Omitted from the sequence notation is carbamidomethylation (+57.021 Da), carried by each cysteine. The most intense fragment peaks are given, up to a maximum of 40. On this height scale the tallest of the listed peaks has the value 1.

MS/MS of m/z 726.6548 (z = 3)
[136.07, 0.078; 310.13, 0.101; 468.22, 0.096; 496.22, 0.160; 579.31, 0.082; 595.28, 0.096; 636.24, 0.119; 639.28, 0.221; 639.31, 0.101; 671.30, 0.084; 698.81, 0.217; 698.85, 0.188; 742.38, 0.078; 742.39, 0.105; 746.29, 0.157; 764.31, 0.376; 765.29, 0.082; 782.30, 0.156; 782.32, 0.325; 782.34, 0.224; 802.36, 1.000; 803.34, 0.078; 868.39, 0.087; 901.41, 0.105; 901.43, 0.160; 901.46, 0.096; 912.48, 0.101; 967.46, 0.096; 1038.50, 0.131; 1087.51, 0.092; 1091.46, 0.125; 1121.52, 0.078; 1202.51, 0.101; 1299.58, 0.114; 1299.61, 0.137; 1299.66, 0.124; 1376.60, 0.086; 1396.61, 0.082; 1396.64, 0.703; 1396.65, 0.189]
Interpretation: YTACGTQPPDWVYFTDEK (90%)
Chemical formula: C99H136N22O32S; Calculated mass: 2176.9412 Da; Precursor error: +0.6 ppm; Backbone bonds with an ion: 5 of 17; Species: Fasciola hepatica; Order not fixed by the main ion series: Y1-Q7, P9-D10, Y13-K18
Assigned peaks: 136.07: Y immonium, 636.24: b(6)-H2O, 764.31: b(7)-H2O, 765.29: b(7)-NH3, 782.32: b(7), 802.36: y(6), 901.43: y(7), 1087.51: y(8), 1091.46: b(10), 1299.58: y(10), 1376.60: b(12), 1396.64: y(11)

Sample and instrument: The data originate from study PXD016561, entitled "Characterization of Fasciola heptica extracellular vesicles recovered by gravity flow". The analysed material came from Fasciola hepatica. Sample conditions: material: extracellular vesicles from excretory-secretory products; time: adult stage, 5 h culture; extract: gravity flow dialysis isolation. Peptides were generated by digestion with trypsin.